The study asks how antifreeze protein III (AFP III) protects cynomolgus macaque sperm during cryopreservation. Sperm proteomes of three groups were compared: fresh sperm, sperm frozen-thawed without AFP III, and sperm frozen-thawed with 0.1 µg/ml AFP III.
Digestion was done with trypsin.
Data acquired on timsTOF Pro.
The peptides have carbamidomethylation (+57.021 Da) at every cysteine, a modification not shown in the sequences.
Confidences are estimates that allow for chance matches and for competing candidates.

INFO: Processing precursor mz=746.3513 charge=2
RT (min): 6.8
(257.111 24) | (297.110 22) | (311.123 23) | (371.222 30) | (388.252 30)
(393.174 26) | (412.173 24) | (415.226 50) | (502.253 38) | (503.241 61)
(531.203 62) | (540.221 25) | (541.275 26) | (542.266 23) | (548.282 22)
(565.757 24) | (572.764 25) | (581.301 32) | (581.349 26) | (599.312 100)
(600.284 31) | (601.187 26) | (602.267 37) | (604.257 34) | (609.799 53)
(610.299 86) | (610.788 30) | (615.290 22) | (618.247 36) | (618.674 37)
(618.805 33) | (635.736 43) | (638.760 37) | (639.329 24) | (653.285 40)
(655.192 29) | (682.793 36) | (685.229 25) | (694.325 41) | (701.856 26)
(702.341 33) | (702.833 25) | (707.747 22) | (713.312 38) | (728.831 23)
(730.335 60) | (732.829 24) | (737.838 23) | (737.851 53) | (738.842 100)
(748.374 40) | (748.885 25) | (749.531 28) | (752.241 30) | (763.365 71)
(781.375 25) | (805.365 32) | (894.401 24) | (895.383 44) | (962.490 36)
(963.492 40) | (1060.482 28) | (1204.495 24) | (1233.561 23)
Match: none found
Precursor neutral mass: 1490.688 Da